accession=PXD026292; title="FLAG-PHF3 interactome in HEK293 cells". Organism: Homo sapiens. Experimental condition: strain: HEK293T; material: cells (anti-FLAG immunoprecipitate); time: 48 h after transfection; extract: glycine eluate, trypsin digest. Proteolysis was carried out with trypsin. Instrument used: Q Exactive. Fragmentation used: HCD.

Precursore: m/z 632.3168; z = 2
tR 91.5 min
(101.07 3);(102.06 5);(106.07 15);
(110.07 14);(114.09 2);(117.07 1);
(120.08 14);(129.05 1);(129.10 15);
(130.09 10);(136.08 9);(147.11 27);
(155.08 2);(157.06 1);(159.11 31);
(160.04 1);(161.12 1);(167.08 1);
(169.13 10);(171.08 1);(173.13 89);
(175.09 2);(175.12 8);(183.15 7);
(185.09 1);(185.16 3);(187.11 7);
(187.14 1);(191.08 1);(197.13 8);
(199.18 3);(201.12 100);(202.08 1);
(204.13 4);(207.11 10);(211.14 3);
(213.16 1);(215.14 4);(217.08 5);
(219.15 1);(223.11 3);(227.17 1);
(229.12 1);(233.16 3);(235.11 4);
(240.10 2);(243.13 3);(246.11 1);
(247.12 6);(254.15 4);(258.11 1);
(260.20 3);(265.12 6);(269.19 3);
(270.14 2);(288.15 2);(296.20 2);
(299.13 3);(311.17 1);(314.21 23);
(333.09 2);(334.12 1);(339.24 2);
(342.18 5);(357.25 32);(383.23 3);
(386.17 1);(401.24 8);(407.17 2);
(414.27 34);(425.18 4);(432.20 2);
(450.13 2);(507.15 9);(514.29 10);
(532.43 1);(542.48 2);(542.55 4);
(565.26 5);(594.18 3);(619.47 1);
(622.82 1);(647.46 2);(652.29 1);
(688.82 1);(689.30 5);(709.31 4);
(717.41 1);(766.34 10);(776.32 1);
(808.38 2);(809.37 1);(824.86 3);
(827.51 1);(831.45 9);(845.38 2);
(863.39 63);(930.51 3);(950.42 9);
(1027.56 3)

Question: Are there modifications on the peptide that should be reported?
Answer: Yes. Modification(s): trioxidation on C9.

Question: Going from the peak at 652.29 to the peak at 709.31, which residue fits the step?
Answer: Observed difference: 57.02. Matching residue: glycine (G). Residue mass: 57.02.

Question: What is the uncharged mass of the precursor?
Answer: The expression (m/z − 1.00728) × 2 evaluates to 1262.619 Da.

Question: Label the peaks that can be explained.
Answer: y1 +K (147.11) | y2 +I (260.20) | y3 +P (357.25) | y4 +G (414.27) | y5 +C[+47.9847] (565.26) | y6 +S (652.29) | y7 +G (709.31) | y8 +G (766.34) | y9 +P (863.39) | y9²⁺ (432.20) | y10 +S (950.42) | b2 +SI (201.12) | b3 +L (314.21) | b4 +S (401.24) | y1-H2O (129.10) | y1-NH3 (130.09) | y3-H2O (339.24) | y9-H2O (845.38) | b3-H2O (296.20) | b4-H2O (383.23) | a2 (173.13) | PG internal (155.08) | SP-H2O internal (167.08) | PI-CO internal (183.15) | SP internal (185.09) | IL-CO internal (199.18) | GGS internal (202.08) | PI internal (211.14) | IL internal (227.17) | SPGG internal (299.13) | PGGSC[+47.9847] internal (450.13) | PGGSC[+47.9847]G internal (507.15)

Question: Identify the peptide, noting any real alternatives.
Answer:
1) SILSPGGSC[+47.9847]GPIK (0.90)

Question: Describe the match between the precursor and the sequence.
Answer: theoretical_mz=632.3161; error=+1.1 ppm.

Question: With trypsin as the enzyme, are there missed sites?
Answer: No missed cleavages.